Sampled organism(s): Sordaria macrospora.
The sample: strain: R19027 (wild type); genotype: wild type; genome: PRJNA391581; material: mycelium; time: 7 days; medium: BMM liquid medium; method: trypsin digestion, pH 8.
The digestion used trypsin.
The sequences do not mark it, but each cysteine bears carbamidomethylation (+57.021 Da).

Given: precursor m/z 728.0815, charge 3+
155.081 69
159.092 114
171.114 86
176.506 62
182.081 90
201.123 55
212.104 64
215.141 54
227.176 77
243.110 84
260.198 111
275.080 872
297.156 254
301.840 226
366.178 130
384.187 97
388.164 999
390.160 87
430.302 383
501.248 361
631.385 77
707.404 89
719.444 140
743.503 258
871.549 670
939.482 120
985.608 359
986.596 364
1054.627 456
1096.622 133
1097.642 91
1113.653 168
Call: NCLILSLGPTQNGATLVGLIK - 0.90
Mods: only the fixed ones
Precursor error: +1.6 ppm
Cleavages seen: 9 of 20
Measured neutral mass: 2181.223 Da
Fragment annotation:
388.164 → b3
275.080 → b2
871.549 → y9
430.302 → y4
501.248 → b4
985.608 → y10
743.503 → y7
1113.653 → y11
1096.622 → y11-NH3
260.198 → y2
384.187 → internal-GPTQ
171.114 → internal-LG
243.110 → internal-QN
227.176 → internal-LI
155.081 → internal-GP
201.123 → internal-LS
215.141 → internal-TL